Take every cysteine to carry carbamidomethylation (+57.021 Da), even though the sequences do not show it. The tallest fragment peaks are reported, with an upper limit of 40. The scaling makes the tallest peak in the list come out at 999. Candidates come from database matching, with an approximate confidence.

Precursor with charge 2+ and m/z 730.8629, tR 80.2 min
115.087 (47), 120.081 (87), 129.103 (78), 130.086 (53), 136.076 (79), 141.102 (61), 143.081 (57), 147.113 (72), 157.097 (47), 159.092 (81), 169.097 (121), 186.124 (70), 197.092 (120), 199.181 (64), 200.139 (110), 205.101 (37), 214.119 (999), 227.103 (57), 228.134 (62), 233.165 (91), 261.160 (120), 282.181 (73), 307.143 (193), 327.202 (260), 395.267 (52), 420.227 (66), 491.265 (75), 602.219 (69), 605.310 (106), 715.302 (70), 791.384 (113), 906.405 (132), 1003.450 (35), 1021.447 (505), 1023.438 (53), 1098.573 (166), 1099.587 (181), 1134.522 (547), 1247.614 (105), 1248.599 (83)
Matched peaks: y1-H2O at 129.103, y1-NH3 at 130.086, y1 at 147.113, imm W at 159.092, a2 at 186.124, b2-NH3 at 197.092, internal NI-CO at 200.139, b2 at 214.119, internal NI at 228.134, y2 at 307.143, b3 at 327.202, y3 at 420.227, y4 at 491.265, y5 at 605.310, y6 at 791.384, y7 at 906.405, y8 at 1021.447, y9 at 1134.522, y10 at 1247.614
Likeliest peptide: VNILDDWNALCK (99%)
Modified residues: only the fixed ones
Chemical formula: C64H101N17O20S
Monoisotopic mass: 1459.7129 Da
Precursor error: -1.2 ppm
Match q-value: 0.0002
From protein: Dynein, axonemal, heavy chain 3, isoform D (Dnah3, Q9VZ77)
Taxon: Drosophila melanogaster
Neutral mass: 1459.711 Da

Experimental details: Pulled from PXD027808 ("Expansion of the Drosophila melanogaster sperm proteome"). Material from Drosophila melanogaster was analysed. Recorded for this sample: strain: w1118; material: sperm from seminal vesicles; time: 7 days old; medium: cornmeal medium. Peptides were generated by digestion with trypsin. Note that the instrument was Q Exactive.